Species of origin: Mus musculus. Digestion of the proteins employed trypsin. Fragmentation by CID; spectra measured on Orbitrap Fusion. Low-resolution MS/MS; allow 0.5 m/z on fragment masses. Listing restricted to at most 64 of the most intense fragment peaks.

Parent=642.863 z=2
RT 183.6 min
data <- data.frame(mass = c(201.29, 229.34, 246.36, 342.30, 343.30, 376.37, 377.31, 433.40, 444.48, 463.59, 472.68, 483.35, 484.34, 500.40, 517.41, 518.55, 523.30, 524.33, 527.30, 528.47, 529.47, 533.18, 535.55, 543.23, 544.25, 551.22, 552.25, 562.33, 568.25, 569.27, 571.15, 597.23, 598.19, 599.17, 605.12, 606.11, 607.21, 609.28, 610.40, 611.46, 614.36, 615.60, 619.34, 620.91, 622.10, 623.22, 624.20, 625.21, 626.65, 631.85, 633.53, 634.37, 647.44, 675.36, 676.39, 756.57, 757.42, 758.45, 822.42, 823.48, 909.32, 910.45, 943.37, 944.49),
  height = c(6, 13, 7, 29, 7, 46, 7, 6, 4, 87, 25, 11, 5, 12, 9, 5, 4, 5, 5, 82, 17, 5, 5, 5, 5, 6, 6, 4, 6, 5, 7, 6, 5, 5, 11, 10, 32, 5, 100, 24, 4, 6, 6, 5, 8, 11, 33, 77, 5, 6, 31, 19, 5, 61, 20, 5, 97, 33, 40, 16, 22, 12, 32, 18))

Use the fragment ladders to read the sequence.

The precursor at m/z 642.863 with charge 2+ has a neutral mass of 1283.711 Da.

y series, reading in from the C-terminus, initial value water plus a proton (19.018):
y1 376.37: +357.35 = K(+229.16)
y3 610.40: +234.03 = maybe A + Y, or F + S, or H + P, or M(+15.99) + S; order not shown
y4 757.42: +147.02 = F
y5 943.37: +185.95 = W
Taking the last y ion from MH+ leaves 341.35 = an unread stretch

b ladder, starting at 1.007 for a proton, read from the N-terminus:
b2 229.34: +228.33 = maybe D + L/I, or E + V, or M + P, or N + N; order not shown
b3 342.30: +112.96 = L/I
b4 528.47: +186.17 = W
b5 675.36: +146.89 = F
b6 822.42: +147.06 = F
b7 909.32: +86.90 = S
Beyond the last b ion, up to the whole peptide (MH+, less water): 357.39 = K(+229.16)

These singly charged ions give only part of the sequence: [228.33 Da]LWFFSK(tmt). L stands for leucine or isoleucine, which have the same mass.

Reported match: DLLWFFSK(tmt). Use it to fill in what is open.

Gap 228.33 -> DL (228.111)
Peptide mass: 1283.712 Da (calculated).

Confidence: secure
Labelled peaks: a2 at 201.29; b2 at 229.34; b3 at 342.30; y1 at 376.37; y1 isotope at 377.31; y2 or y5-H2O++ at 463.59; y5++ at 472.68; a4 at 500.40; b4 at 528.47; b4 isotope at 529.47; y3 at 610.40; y3 isotope at 611.46; precursor-H2O++ at 633.53; b5 at 675.36; b5 isotope at 676.39; y4 at 757.42; y4 isotope at 758.45; b6 at 822.42; b6 isotope at 823.48; b7 at 909.32; b7 isotope at 910.45; y5 at 943.37; y5 isotope at 944.49